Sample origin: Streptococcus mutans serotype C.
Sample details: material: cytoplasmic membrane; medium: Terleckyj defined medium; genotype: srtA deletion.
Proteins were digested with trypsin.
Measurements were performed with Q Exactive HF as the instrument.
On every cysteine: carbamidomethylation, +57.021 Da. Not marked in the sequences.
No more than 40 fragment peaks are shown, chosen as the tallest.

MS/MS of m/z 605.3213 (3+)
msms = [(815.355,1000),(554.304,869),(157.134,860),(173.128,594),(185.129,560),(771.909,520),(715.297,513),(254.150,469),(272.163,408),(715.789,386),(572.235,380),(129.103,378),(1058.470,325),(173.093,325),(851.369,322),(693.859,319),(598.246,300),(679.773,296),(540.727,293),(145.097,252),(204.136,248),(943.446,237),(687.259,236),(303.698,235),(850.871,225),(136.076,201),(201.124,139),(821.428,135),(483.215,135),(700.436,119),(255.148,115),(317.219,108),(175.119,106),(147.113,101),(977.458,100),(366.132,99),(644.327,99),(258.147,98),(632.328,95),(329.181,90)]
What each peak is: 129.103 [y1-H2O+], 145.097 [a2+], 147.113 [y1+], 173.093 [b2+], 204.136 [y2+], 254.150 [b3-H2O+], 258.147 [internal-TVG], 272.163 [b3+], 317.219 [y3+], 329.181 [b4+], 644.327 [y12++], 693.859 [y13++], 700.436 [y7+], 771.909 [y15++], 821.428 [y16++], 977.458 [b10+]
Putative peptide: ATVGVVGNEQHGLVNLGK, carrying a sodium ion in place of a proton (+21.982 Da) at an undetermined site (90%)
Measured neutral mass: 1812.942 Da